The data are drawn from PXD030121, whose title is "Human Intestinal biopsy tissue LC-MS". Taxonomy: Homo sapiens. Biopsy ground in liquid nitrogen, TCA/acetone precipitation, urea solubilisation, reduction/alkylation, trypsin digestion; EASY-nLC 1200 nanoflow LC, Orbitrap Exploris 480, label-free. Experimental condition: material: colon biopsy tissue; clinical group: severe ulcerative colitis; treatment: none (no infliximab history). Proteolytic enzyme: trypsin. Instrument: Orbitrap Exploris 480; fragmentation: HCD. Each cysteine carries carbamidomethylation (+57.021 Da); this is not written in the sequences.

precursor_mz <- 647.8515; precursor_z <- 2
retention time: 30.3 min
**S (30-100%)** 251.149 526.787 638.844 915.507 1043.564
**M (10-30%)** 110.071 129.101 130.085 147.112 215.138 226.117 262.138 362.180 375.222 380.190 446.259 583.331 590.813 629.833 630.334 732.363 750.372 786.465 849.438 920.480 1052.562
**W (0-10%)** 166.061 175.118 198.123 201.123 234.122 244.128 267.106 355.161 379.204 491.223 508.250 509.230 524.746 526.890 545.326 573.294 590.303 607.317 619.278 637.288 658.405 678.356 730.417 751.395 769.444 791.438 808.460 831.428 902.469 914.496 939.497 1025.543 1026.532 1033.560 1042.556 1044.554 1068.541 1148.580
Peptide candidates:
1. ELHEQLVALDK, 0.99
Mods: none
Mass error: -3.4 ppm
Cleavages seen: 10 of 10
Protein: Carnitine O-palmitoyltransferase 2, mitochondrial (CPT2, P23786)
Protein positions: 94-104
Species: Homo sapiens
Annotated peaks:
* 526.787 = y9^2+
* 638.844 = parent-18^2+
* 915.507 = y8
* 251.149 = internal LH
* 262.138 = y2
* 110.071 = imm(H)
* 147.112 = y1
* 446.259 = y4
* 380.190 = b3
* 786.465 = y7
* 920.480 = b8
* 750.372 = b6
* 129.101 = y1-18
* 583.331 = y10^2+
* 375.222 = y3
* 849.438 = b7
* 362.180 = b3-18
* 1052.562 = y9
* 130.085 = y1-17
* 732.363 = b6-18
* 215.138 = a2
* 658.405 = y6
* 637.288 = b5
* 545.326 = y5
* 831.428 = b7-18
* 509.230 = b4
* 491.223 = b4-18
* 902.469 = b8-18
* 619.278 = b5-18
* 1148.580 = b10
* 769.444 = y7-17
* 267.106 = internal HE
* 508.250 = internal LHEQ
* 244.128 = y2-18
* 1033.560 = b9